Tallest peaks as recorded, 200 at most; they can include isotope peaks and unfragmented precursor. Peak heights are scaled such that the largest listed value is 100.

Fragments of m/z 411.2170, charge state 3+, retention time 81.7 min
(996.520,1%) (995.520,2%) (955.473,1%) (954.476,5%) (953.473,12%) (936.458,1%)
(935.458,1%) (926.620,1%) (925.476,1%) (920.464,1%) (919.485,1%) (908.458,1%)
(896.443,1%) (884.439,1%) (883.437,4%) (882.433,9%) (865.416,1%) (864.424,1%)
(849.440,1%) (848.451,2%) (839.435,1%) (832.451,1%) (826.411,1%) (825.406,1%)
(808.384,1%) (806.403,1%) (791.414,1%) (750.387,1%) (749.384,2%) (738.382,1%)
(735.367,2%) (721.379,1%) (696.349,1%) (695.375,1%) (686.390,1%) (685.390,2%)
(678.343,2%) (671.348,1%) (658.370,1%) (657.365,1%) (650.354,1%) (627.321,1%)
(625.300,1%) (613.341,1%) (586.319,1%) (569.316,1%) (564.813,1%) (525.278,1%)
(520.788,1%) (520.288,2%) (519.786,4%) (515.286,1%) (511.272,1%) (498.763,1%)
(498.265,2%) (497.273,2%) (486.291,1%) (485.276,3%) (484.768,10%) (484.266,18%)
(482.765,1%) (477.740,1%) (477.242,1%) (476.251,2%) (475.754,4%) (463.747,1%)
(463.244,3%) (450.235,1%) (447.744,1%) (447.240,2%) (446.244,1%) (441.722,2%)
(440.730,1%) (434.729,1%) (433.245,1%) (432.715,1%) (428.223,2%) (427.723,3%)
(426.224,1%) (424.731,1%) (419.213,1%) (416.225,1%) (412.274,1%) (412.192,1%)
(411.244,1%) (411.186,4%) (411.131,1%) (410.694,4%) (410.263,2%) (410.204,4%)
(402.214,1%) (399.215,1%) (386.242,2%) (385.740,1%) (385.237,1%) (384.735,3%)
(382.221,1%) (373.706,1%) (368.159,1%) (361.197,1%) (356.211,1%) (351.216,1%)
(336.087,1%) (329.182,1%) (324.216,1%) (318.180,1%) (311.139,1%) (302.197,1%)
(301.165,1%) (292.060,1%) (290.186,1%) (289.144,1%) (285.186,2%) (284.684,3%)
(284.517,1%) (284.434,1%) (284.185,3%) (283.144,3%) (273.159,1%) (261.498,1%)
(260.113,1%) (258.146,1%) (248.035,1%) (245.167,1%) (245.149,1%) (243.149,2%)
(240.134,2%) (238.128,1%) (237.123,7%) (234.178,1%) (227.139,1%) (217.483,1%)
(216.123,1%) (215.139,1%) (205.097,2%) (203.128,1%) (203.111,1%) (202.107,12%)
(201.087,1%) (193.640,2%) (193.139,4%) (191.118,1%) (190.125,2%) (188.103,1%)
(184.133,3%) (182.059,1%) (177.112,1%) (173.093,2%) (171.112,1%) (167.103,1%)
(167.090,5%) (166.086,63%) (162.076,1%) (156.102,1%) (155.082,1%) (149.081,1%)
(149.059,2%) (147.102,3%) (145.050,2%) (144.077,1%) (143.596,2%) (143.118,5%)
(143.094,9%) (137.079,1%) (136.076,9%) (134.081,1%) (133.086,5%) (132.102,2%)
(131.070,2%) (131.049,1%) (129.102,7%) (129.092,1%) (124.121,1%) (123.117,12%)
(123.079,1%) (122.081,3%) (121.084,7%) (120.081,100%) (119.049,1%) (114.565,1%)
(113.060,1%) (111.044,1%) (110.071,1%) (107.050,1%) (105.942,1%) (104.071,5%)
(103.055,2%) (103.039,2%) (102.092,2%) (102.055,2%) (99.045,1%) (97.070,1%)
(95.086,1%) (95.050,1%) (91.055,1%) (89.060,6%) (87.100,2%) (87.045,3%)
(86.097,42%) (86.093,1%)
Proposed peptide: KEKEYFGIAF
Est. probability: 99%
Calculated mass: 1230.6285 Da
Precursor mass error: +0.6 ppm
Intensity explained: 51%
Bonds covered: 8 of 9
Organism: Homo sapiens
Fragment ions: 86.097 (Imm-L/I), 87.100 (Imm-L/I iso1), 102.055 (Imm-E), 120.081 (Imm-F), 121.084 (Imm-F iso1), 136.076 (Imm-Y), 137.079 (Imm-Y iso1), 143.118 (internal-GI-CO), 166.086 (y(1)+), 167.090 (y(1)+ iso1), 171.112 (internal-GI), 205.097 (internal-FG), 237.123 (y(2)+), 238.128 (y(2)+ iso1), 240.134 (b(2)-H2O+), 258.146 (b(2)+), 283.144 (internal-YF-CO), 311.139 (internal-YF), 318.180 (internal-FGI), 368.159 (internal-YFG), 386.242 (b(3)+), 432.715 (b(7)-H2O++), 441.722 (b(7)++), 497.273 (b(4)-H2O+), 498.265 (b(8)++), 498.763 (b(8)++ iso1), 515.286 (b(4)+), 650.354 (a(5)+), 678.343 (b(5)+), 808.384 (b(6)-NH3+), 825.406 (b(6)+), 826.411 (b(6)+ iso1), 864.424 (b(7)-H2O+), 865.416 (b(7)-NH3+), 882.433 (b(7)+), 883.437 (b(7)+ iso1), 884.439 (b(7)+ iso2), 995.520 (b(8)+), 996.520 (b(8)+ iso1)

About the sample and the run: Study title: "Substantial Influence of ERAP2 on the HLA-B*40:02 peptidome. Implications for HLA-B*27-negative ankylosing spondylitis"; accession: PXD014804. The biological source of the sample is Homo sapiens. Recorded for this sample: strain: HMy2.C1R transfected with HLA-B*40:02; material: B lymphoblastoid cells; extract: HLA class I-bound peptides (W6/32 immunoaffinity, acid elution). Protease digestion: not performed. MS/MS on Q Exactive, fragmentation by HCD.